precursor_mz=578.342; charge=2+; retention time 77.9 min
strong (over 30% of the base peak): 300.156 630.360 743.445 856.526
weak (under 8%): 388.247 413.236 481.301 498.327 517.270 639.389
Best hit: GELLLLENVR - 90%
Bond coverage: 4 of 9; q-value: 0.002; Residues whose order the peaks leave open: G1-L3, E7-R10
Assignments: y6 743.445; y5 630.360; b3 300.156; y7 856.526; b4 413.236; y4 517.270

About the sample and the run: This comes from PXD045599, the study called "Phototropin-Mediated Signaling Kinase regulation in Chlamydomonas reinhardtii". Organism(s): Chlamydomonas reinhardtii. Enzymatic digestion was performed using trypsin. The mass spectrometer was TripleTOF 5600.